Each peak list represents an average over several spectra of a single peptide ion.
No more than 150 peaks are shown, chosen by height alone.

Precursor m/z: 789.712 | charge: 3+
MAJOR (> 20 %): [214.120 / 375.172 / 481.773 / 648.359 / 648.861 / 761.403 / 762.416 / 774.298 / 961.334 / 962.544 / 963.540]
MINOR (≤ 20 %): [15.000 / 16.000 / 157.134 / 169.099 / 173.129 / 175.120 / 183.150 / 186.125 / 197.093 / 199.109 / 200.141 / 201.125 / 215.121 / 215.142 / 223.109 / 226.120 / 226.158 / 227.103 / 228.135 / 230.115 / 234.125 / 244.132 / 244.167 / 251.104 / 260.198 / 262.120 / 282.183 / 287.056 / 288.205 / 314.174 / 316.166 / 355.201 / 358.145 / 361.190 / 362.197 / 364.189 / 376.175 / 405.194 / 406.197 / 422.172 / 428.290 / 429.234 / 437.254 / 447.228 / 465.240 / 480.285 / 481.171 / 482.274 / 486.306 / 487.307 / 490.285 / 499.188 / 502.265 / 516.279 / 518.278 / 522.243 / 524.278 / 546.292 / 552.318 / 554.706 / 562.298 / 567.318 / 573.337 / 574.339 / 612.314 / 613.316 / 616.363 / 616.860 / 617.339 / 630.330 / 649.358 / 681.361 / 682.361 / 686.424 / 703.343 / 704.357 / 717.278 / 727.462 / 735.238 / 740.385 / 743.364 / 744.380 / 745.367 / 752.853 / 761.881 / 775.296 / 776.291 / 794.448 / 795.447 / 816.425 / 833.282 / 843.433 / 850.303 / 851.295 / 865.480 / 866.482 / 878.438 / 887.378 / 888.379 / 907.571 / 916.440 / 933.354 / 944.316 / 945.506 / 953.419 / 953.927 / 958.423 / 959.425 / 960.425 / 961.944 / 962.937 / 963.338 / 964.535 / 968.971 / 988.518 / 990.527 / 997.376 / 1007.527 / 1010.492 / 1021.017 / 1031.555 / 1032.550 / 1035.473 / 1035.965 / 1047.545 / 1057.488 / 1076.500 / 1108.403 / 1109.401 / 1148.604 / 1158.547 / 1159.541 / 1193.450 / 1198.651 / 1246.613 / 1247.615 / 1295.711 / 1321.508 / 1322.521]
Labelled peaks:
186.125,a2
197.093,b2-NH3
214.120,b2
215.121,b2 13C
260.198,y2
282.183,internal PAI
355.201,internal PEK
361.190,b3
362.197,b3 13C
422.172,internal NSGY
480.285,y4
481.773,y9²⁺
482.274,y9²⁺ 13C
502.265,internal FPEK
522.243,b9-NH3²⁺
567.318,y5
681.361,y6
682.361,y6 13C
794.448,y7
795.447,y7 13C
865.480,y8
866.482,y8 13C
945.506,y9-NH3
962.544,y9
963.540,y9 13C
964.535,y9 13C2
Interpretation: VNFPEKQGC[Carbamidomethyl]C[Carbamidomethyl]GQPAINSGYIK (almost certain, 99%)
Modifications: carbamidomethylation on C9 and carbamidomethylation on C10
Elemental formula: C102H159N29O32S2
Calculated mass: 2366.1147 Da
Matched intensity: 28%
Order not shown by the fragments: V1-N2, P4-Q12, G18-Y19, I20-K21

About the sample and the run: The biological material was derived from Escherichia coli. Peptide fragmentation: HCD.